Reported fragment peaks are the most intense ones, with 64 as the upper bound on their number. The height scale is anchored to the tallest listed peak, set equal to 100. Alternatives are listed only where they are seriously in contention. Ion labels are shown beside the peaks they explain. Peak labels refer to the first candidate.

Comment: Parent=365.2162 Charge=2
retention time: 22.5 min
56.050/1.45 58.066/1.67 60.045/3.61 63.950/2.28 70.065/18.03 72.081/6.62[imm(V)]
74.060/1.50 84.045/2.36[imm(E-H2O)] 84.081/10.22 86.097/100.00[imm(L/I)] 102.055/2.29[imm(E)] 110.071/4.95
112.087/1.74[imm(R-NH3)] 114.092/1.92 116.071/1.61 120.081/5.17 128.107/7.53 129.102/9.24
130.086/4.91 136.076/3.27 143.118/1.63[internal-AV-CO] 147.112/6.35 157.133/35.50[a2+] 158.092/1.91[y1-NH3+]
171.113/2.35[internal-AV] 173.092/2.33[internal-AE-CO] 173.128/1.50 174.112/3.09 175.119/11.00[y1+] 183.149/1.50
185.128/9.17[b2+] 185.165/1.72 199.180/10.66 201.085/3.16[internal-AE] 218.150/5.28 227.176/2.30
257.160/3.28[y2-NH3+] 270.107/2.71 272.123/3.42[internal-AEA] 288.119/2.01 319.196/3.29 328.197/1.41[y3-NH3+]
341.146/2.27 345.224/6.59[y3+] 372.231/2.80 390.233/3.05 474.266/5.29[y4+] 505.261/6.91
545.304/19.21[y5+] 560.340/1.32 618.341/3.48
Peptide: ALAEAVR (good)
Molecular formula: C31H56N10O10; Calculated monoisotopic mass: 728.4181 Da; Error: -0.3 ppm; Intensity explained: 61%; Backbone bonds with an ion: 4 of 6; Taxon: Saccharomyces cerevisiae; Observed mass: 728.418 Da

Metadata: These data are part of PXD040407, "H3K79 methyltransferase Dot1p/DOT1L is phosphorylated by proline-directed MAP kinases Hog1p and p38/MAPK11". Organism: Saccharomyces cerevisiae. The sample: material: purified Dot1p protein (gel band). The proteins underwent trypsin digestion. Run on Q Exactive HF.